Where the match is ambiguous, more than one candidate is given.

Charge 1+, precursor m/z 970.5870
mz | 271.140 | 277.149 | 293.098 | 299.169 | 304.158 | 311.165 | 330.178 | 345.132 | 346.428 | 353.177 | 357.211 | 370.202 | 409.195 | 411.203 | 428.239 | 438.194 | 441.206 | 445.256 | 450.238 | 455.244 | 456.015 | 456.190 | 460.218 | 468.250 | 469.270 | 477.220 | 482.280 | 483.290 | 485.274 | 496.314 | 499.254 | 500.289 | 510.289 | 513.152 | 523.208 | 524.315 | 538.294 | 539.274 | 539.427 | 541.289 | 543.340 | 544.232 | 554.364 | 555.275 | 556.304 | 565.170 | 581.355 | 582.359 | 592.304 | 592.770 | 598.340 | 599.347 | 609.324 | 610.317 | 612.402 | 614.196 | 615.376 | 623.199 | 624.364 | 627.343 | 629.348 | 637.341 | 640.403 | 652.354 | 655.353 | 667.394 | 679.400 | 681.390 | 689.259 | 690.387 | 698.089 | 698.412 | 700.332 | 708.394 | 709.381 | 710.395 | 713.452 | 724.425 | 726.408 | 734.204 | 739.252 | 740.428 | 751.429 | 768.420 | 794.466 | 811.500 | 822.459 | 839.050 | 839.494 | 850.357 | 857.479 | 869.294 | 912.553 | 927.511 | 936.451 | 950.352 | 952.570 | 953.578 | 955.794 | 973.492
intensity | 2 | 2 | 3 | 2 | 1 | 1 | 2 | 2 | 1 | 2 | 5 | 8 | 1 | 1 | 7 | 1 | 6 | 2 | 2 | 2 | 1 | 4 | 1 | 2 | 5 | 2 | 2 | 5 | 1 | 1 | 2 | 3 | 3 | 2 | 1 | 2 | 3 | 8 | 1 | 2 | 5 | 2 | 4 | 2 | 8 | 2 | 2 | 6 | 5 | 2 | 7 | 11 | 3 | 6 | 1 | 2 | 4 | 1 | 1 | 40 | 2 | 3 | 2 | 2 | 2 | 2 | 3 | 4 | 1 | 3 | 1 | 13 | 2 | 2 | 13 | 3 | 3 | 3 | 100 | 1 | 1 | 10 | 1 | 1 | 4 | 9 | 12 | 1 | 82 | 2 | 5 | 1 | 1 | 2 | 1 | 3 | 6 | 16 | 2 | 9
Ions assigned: 543.340 -> y5+, 713.452 -> y7+ +VA, 357.211 -> b3+ +KEV, 556.304 -> b5+ +AQ, 627.343 -> b6+ +A, 726.408 -> b7+ +V, 839.494 -> b8+ +L, 538.294 -> b5-H2O+, 539.274 -> b5-NH3+, 609.324 -> b6-H2O+, 610.317 -> b6-NH3+, 708.394 -> b7-H2O+, 709.381 -> b7-NH3+, 822.459 -> b8-NH3+, 599.347 -> a6+, 698.412 -> a7+, 811.500 -> a8+, 952.570 -> precursor-H2O+, 271.140 -> internal AQA, 299.169 -> internal VAQ, 370.202 -> internal VAQA, 710.395 -> b7-NH3+ 13C
Call: KEVAQAVLL, firm
Formula: C44H79N11O13; Mass error: -6.3 ppm; Bonds covered: 7 of 8; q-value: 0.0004; Organism: Homo sapiens; Neutral mass: 969.580 Da; Residues the ladder does not order: K1-E2

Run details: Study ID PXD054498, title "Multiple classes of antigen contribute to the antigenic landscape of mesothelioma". The sample was sourced from Homo sapiens. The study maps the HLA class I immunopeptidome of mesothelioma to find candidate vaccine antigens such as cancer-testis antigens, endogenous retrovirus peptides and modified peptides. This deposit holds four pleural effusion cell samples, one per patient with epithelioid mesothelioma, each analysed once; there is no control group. The sample: material: pleural effusion cells; clinical group: epithelioid malignant pleural mesothelioma; extract: HLA class I peptides (W6/32 immunoprecipitation). Enzyme: none (no digestion step). Instrument: Bruker Daltonics timsTOF series.